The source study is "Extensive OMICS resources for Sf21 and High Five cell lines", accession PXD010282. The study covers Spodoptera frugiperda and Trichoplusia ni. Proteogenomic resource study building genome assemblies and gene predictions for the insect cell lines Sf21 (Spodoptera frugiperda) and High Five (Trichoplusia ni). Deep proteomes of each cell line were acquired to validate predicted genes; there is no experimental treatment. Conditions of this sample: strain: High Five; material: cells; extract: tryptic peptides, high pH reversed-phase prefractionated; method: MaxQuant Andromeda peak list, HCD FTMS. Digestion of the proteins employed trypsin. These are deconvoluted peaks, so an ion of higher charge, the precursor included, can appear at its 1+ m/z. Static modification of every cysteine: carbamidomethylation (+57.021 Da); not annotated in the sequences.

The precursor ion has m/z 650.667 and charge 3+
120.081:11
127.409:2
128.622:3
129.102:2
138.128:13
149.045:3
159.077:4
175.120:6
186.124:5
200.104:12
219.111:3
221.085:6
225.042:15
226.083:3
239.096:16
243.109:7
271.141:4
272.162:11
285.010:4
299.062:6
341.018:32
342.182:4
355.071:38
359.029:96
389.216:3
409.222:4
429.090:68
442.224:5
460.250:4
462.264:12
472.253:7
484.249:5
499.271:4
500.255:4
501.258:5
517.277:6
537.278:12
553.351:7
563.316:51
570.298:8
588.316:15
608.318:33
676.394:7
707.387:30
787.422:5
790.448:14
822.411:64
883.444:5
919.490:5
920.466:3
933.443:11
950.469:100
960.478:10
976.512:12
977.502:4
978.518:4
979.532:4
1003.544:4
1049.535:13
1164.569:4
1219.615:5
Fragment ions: 175.120 is y1, 409.222 is y3, 537.278 is y4, 608.318 is y5, 707.387 is y6, 822.411 is y7, 950.469 is y8, 1049.535 is y9, 200.104 is b2, 271.141 is b3, 517.277 is b5, 588.316 is b6, 787.422 is b8, 933.443 is y8-NH3, 499.271 is b5-H2O, 500.255 is b5-NH3, 883.444 is b9-H2O, 243.109 is internal-QN, 120.081 is immonium F
Likeliest peptide: QAAFVAAQNVQDVAQSFR
P(correct): 0.99
Elemental formula: C85H132N26O27 | Matched intensity: 40% | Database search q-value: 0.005 | Source protein: Survival of motor neuron-related-splicing factor 30 (LOC113508535, A0A7E5X4V4) | Taxon: Trichoplusia ni | Measured neutral mass: 1948.979 Da | Residues whose order the peaks leave open: Q1-A2, F4-V5, A7-Q8, S16-F17